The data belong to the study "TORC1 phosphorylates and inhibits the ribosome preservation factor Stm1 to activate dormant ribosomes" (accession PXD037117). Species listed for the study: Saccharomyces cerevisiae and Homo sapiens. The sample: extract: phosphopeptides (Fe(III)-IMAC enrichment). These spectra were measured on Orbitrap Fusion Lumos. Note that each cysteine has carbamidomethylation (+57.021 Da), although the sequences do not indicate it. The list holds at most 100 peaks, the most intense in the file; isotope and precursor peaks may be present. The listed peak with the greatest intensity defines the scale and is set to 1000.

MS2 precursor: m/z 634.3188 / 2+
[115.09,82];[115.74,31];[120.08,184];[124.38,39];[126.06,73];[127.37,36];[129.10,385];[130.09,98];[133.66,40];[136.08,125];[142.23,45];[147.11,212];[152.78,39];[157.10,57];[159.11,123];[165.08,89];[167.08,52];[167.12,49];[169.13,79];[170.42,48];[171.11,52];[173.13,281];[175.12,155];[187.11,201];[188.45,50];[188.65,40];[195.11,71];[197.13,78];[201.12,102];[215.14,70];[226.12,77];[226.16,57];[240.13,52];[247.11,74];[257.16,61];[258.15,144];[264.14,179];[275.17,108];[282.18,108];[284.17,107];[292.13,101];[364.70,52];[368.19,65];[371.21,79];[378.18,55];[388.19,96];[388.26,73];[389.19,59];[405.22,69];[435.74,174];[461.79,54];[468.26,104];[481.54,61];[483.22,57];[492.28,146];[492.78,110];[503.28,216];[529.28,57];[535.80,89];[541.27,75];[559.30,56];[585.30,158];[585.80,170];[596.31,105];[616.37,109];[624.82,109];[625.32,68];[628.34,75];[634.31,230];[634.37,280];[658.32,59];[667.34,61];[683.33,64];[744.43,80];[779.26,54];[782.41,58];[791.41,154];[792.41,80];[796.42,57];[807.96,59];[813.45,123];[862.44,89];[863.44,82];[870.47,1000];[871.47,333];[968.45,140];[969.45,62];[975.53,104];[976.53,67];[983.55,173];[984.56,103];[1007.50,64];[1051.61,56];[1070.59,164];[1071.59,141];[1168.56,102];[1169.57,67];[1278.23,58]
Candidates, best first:
1) VSLGS[+79.9663]QIDLQK, probability 99%
Modified residues: phosphorylation on S5
Elemental formula: C51H91N14O21P
Theoretical neutral mass: 1266.6221 Da
Share of listed intensity explained: 50%
Bonds covered: 9 of 10
Peaks accounted for:
129.10: y1-H2O
130.09: y1-NH3
147.11: y1
159.11: a2
171.11: int(LG)
173.13: int(SL-CO)
187.11: b2
201.12: int(SL)
257.16: y2-H2O
258.15: y2-NH3
275.17: y2
282.18: b3-H2O
388.26: y3
435.74: y8-H3PO4++
492.28: y9-H3PO4++
492.78: y9-H3PO4++ 13C
503.28: y4
535.80: y10-H3PO4++
541.27: y9++
616.37: y5
744.43: y6
782.41: b8-H3PO4
813.45: y7-H3PO4
870.47: y8-H3PO4
871.47: y8-H3PO4 13C
968.45: y8
969.45: y8 13C
983.55: y9-H3PO4
984.56: y9-H3PO4 13C
1070.59: y10-H3PO4
1071.59: y10-H3PO4 13C
1168.56: y10
1169.57: y10 13C